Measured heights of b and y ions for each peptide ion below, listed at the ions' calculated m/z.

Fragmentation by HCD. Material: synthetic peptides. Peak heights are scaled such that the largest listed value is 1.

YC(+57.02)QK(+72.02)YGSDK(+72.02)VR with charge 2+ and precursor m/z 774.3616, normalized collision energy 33
mz 175.119 intens 0.178 = y1,
mz 274.187 intens 0.039 = y2,
mz 448.727 intens 0.015 = y7++,
mz 474.303 intens 0.136 = y3,
mz 589.330 intens 0.067 = y4,
mz 676.362 intens 0.082 = y5,
mz 733.384 intens 0.780 = y6,
mz 896.447 intens 1.000 = y7,
mz 1096.563 intens 0.499 = y8,
mz 1224.622 intens 0.350 = y9

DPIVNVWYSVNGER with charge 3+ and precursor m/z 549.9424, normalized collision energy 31
mz 175.119 intens 0.345 = y1,
mz 213.087 intens 0.076 = b2,
mz 238.117 intens 0.021 = y4++,
mz 304.162 intens 0.019 = y2,
mz 326.171 intens 0.328 = b3,
mz 331.167 intens 0.050 = y6++,
mz 361.183 intens 0.235 = y3,
mz 425.239 intens 0.098 = b4,
mz 475.226 intens 0.675 = y4,
mz 539.282 intens 0.196 = b5,
mz 574.294 intens 0.414 = y5,
mz 638.351 intens 0.484 = b6,
mz 661.326 intens 1.000 = y6,
mz 718.370 intens 0.026 = y12++,
mz 824.390 intens 0.536 = y7,
mz 824.430 intens 0.135 = b7,
mz 1010.469 intens 0.064 = y8

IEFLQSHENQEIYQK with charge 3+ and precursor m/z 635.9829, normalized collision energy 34
mz 147.113 intens 0.232 = y1,
mz 243.134 intens 1.000 = b2,
mz 275.171 intens 0.276 = y2,
mz 390.202 intens 0.154 = b3,
mz 438.235 intens 0.598 = y3,
mz 551.319 intens 0.186 = y4,
mz 594.786 intens 0.151 = y9++,
mz 613.794 intens 0.027 = b10++,
mz 638.302 intens 0.141 = y10++,
mz 678.315 intens 0.015 = b11++,
mz 680.361 intens 0.081 = y5,
mz 702.331 intens 0.120 = y11++,
mz 758.873 intens 0.222 = y12++,
mz 808.420 intens 0.042 = y6,
mz 832.407 intens 0.372 = y13++,
mz 880.418 intens 0.018 = b14++,
mz 896.929 intens 0.140 = y14++,
mz 922.463 intens 0.194 = y7,
mz 1051.505 intens 0.260 = y8,
mz 1188.564 intens 0.217 = y9,
mz 1226.580 intens 0.228 = b10,
mz 1275.596 intens 0.305 = y10,
mz 1355.623 intens 0.123 = b11,
mz 1403.655 intens 0.074 = y11

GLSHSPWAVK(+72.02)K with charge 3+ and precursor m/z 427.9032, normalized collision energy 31
mz 147.113 intens 0.176 = y1,
mz 171.113 intens 0.289 = b2,
mz 223.652 intens 0.029 = y3++,
mz 241.622 intens 0.007 = b5++,
mz 259.171 intens 0.016 = y4++,
mz 290.148 intens 0.043 = b6++,
mz 347.229 intens 0.881 = y2,
mz 352.211 intens 0.020 = y5++,
mz 383.188 intens 0.124 = b7++,
mz 395.204 intens 0.061 = b4,
mz 400.737 intens 0.061 = y6++,
mz 418.706 intens 0.096 = b8++,
mz 444.253 intens 0.046 = y7++,
mz 446.297 intens 0.630 = y3,
mz 468.240 intens 0.031 = b9++,
mz 482.236 intens 0.180 = b5,
mz 512.782 intens 0.042 = y8++,
mz 517.334 intens 1.000 = y4,
mz 556.298 intens 0.191 = y9++,
mz 579.289 intens 0.082 = b6,
mz 703.414 intens 0.085 = y5,
mz 765.368 intens 0.111 = b7,
mz 800.466 intens 0.173 = y6,
mz 836.405 intens 0.044 = b8,
mz 887.499 intens 0.173 = y7,
mz 935.473 intens 0.002 = b9

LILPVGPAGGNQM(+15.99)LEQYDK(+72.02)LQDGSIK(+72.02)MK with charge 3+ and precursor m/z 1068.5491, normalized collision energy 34
mz 147.113 intens 0.476 = y1,
mz 227.175 intens 1.000 = b2,
mz 278.153 intens 0.317 = y2,
mz 340.259 intens 0.192 = b3,
mz 478.269 intens 0.979 = y3,
mz 591.353 intens 0.193 = y4,
mz 678.385 intens 0.212 = y5,
mz 735.407 intens 0.638 = y6,
mz 850.434 intens 0.496 = y7,
mz 978.492 intens 0.391 = y8,
mz 1091.577 intens 0.446 = y9,
mz 1406.720 intens 0.343 = y11,
mz 1569.783 intens 0.229 = y12

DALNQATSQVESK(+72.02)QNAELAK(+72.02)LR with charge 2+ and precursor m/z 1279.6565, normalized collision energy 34
mz 175.119 intens 0.878 = y1,
mz 288.203 intens 0.467 = y2,
mz 300.155 intens 0.313 = b3,
mz 488.319 intens 0.969 = y3,
mz 542.257 intens 0.337 = b5,
mz 559.356 intens 0.504 = y4,
mz 613.294 intens 0.468 = b6,
mz 672.440 intens 0.701 = y5,
mz 986.563 intens 0.519 = y8,
mz 1114.621 intens 0.611 = y9,
mz 1314.738 intens 0.347 = y10,
mz 1401.770 intens 1.000 = y11,
mz 1530.812 intens 0.987 = y12,
mz 1629.881 intens 0.791 = y13,
mz 1844.971 intens 0.434 = y15,
mz 1946.019 intens 0.538 = y16